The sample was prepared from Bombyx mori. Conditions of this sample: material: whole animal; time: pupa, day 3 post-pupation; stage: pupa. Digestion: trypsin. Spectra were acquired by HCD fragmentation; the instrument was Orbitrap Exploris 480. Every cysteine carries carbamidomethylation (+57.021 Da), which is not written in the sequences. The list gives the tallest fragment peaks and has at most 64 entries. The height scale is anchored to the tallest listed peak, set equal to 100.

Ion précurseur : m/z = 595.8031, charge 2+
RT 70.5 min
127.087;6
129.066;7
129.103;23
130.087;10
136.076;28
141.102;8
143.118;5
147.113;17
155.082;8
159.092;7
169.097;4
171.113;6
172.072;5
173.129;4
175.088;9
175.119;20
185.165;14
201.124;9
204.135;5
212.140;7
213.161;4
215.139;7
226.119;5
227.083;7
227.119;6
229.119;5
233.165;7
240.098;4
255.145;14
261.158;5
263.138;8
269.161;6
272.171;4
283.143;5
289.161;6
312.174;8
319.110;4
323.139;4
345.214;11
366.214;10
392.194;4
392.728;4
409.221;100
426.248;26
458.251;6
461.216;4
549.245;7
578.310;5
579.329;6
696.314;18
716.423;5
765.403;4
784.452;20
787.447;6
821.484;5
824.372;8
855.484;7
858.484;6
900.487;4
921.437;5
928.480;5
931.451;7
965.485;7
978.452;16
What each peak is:
y1 +R 175.119
y2 +N 289.161
y4 +ME 549.245
y5 +F 696.314
y6 +Q 824.372
y7 +P 921.437
y7^2+ 461.216
y8 +G 978.452
b2 +VL 213.161
a2 185.165
Match: VLGPQFMENR [near certain, 99%]
Formula: C52H83N15O15S; Mass error: +0.2 ppm; Backbone bonds with an ion: 7 of 9; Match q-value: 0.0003; Neutral mass: 1189.592 Da; Residues the ladder does not order: V1-L2, M7-E8